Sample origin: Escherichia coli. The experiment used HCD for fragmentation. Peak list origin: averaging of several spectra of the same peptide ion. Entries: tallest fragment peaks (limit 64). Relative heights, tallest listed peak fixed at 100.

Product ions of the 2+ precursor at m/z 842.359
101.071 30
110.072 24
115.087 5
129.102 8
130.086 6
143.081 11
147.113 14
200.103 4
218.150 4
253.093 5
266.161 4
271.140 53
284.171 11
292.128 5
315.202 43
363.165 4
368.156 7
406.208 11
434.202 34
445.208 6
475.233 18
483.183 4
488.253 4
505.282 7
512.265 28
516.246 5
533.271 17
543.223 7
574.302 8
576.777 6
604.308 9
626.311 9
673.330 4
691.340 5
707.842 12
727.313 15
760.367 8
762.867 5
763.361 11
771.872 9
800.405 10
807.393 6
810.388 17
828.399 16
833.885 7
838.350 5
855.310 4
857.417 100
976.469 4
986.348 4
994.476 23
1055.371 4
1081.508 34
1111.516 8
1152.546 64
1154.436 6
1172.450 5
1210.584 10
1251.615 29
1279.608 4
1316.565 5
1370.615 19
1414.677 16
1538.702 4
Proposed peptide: TEHDNEEMSVPMHK
How sure: firm, 99%
Not ruled out: none
Modified residues: none; Chemical formula: C68H106N20O26S2; Theoretical neutral mass: 1682.7029 Da; Cleavages seen: 8 of 13; Taxon: Escherichia coli
What each peak is:
101.071 30 unassigned
110.072 24 imm. H
115.087 5 unassigned
129.102 8 y1-H2O
130.086 6 y1-NH3
143.081 11 unassigned
147.113 14 y1
200.103 4 unassigned
218.150 4 unassigned
253.093 5 unassigned
266.161 4 y2-H2O
271.140 53 unassigned
284.171 11 y2
292.128 5 unassigned
315.202 43 unassigned
363.165 4 unassigned
368.156 7 b3
406.208 11 unassigned
434.202 34 unassigned
445.208 6 unassigned
475.233 18 unassigned
483.183 4 b4
488.253 4 unassigned
505.282 7 unassigned
512.265 28 y4
516.246 5 unassigned
533.271 17 unassigned
543.223 7 unassigned
574.302 8 unassigned
576.777 6 unassigned
604.308 9 unassigned
626.311 9 unassigned
673.330 4 unassigned
691.340 5 unassigned
707.842 12 unassigned
727.313 15 y12++
760.367 8 unassigned
762.867 5 unassigned
763.361 11 unassigned
771.872 9 unassigned
800.405 10 unassigned
807.393 6 unassigned
810.388 17 unassigned
828.399 16 unassigned
833.885 7 unassigned
838.350 5 unassigned
855.310 4 b7
857.417 100 unassigned
976.469 4 unassigned
986.348 4 b8
994.476 23 unassigned
1055.371 4 b9-H2O
1081.508 34 unassigned
1111.516 8 unassigned
1152.546 64 unassigned
1154.436 6 b10-H2O
1172.450 5 b10
1210.584 10 unassigned
1251.615 29 unassigned
1279.608 4 unassigned
1316.565 5 y11
1370.615 19 unassigned
1414.677 16 unassigned
1538.702 4 unassigned